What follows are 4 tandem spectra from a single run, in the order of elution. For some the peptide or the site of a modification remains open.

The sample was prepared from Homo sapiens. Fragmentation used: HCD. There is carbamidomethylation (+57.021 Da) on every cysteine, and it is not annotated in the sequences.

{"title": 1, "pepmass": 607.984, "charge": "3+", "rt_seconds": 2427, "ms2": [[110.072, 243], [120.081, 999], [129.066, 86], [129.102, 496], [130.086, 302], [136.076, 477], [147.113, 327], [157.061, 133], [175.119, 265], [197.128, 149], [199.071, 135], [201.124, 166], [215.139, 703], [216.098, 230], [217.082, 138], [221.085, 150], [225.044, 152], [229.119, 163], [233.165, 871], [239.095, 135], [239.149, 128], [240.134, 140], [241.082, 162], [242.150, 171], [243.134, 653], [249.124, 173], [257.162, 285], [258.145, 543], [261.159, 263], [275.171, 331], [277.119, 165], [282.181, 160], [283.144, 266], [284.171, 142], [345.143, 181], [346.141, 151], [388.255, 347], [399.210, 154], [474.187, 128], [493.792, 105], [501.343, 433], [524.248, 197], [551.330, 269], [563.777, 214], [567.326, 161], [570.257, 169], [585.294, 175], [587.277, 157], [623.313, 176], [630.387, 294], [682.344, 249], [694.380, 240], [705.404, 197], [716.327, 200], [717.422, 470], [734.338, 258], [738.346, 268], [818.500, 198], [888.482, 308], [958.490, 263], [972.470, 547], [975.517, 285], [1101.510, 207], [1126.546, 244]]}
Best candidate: LFSQEELSGNSELIQK (confidence 0.90)
Ion assignments: 147.113 is y1 | 275.171 is y2 | 388.255 is y3 | 501.343 is y4 | 630.387 is y5 | 717.422 is y6 | 888.482 is y8 | 975.517 is y9 | 261.159 is b2 | 734.338 is b6 | 129.102 is y1-H2O | 130.086 is y1-NH3 | 257.162 is y2-H2O | 258.145 is y2-NH3 | 958.490 is y9-NH3 | 587.277 is b5-H2O | 716.327 is b6-H2O | 233.165 is a2 | 345.143 is int. SQE | 474.187 is int. SQEE | 120.081 is Imm-F

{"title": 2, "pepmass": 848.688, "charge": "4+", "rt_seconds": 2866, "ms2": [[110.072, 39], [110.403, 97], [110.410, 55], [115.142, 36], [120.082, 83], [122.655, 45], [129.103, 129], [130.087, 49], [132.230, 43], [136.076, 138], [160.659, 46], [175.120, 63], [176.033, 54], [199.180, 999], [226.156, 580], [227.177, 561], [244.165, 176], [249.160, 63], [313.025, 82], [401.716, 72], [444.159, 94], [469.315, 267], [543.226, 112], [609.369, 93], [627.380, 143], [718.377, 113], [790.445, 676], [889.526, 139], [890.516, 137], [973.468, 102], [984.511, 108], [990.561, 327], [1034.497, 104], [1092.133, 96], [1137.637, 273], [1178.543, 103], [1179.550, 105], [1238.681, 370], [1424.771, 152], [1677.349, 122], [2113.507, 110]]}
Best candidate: ARILLDQ[Deamidated]GQTHSVETPYGSVTFTVYGTPKPK (confidence 0.30); or ARILLDQGQ[Deamidated]THSVETPYGSVTFTVYGTPKPK (confidence 0.30); or ARILLDQGQTHSVETPYGSVTFTVYGTPKPK as its M+1 isotope (confidence 0.25)
Ion assignments (first sequence): 244.165 is y2 | 469.315 is y4 | 627.380 is y6 | 790.445 is y7 | 889.526 is y8 | 990.561 is y9 | 1137.637 is y10 | 1238.681 is y11 | 1424.771 is y13 | 984.511 is b18²⁺ | 129.103 is y1-H2O | 130.087 is y1-NH3 | 226.156 is y2-H2O | 609.369 is y6-H2O | 199.180 is int. IL-CO | 227.177 is int. IL | 110.072 is Imm-H | 120.082 is Imm-F | 136.076 is Imm-Y

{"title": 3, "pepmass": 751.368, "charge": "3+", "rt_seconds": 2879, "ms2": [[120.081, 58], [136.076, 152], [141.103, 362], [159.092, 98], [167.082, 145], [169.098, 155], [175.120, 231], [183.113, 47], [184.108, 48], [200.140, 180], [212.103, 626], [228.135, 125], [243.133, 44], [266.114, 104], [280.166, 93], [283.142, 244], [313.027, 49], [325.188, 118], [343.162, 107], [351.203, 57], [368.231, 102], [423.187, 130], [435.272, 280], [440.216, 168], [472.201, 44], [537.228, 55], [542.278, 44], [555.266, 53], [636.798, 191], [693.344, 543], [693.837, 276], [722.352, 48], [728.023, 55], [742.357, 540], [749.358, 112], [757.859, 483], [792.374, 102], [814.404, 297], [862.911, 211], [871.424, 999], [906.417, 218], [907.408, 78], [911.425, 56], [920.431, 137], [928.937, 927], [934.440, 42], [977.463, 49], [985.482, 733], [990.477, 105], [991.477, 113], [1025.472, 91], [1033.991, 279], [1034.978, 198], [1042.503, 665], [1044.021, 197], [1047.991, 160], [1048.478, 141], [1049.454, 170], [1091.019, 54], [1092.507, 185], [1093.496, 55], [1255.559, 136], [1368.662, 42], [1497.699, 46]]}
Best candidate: APNLDNIELYWNSYNNRR (confidence 0.99)
Ion assignments: 175.120 is y1 | 555.266 is y8²⁺ | 636.798 is y9²⁺ | 693.344 is y10²⁺ | 757.859 is y11²⁺ | 814.404 is y12²⁺ | 871.424 is y13²⁺ | 928.937 is y14²⁺ | 985.482 is y15²⁺ | 1042.503 is y16²⁺ | 1091.019 is y17²⁺ | 169.098 is b2 | 283.142 is b3 | 542.278 is y4-NH3 | 792.374 is y6-NH3 | 906.417 is y7-NH3 | 1092.507 is y8-NH3 | 1255.559 is y9-NH3 | 1368.662 is y10-NH3 | 1497.699 is y11-NH3 | 749.358 is y11-NH3²⁺ | 862.911 is y13-NH3²⁺ | 920.431 is y14-NH3²⁺ | 1033.991 is y16-NH3²⁺ | 266.114 is b3-NH3 | 141.103 is a2 | 184.108 is int. PN-CO | 200.140 is int. NL-CO | 212.103 is int. PN | 228.135 is int. NL | 243.133 is int. IE | 325.188 is int. PNL | 343.162 is int. NLD | 440.216 is int. PNLD | 472.201 is int. DNIE | 136.076 is Imm-Y | 159.092 is Imm-W

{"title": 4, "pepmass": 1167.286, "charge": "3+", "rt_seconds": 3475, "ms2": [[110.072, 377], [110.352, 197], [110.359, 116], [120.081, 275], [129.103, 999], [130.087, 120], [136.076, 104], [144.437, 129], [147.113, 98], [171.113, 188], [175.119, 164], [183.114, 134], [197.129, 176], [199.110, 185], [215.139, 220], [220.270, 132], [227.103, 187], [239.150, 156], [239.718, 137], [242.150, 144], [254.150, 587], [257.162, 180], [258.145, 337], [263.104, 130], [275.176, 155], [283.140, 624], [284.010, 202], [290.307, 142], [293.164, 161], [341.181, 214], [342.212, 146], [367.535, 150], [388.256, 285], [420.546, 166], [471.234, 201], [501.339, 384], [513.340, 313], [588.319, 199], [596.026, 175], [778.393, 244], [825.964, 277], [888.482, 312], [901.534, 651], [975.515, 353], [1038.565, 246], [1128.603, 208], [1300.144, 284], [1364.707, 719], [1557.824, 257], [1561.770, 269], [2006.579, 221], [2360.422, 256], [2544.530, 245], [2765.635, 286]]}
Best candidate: KLTGLTSSIPEMILGHLFSQEELSGNSELIQK (confidence 0.90)
Ion assignments: 147.113 is y1 | 275.176 is y2 | 388.256 is y3 | 501.339 is y4 | 888.482 is y8 | 975.515 is y9 | 1561.770 is y14 | 1300.144 is y23²⁺ | 513.340 is b5 | 901.534 is b9 | 129.103 is y1-H2O | 130.087 is y1-NH3 | 257.162 is y2-H2O | 258.145 is y2-NH3 | 342.212 is b7-H2O²⁺ | 110.072 is Imm-H | 120.081 is Imm-F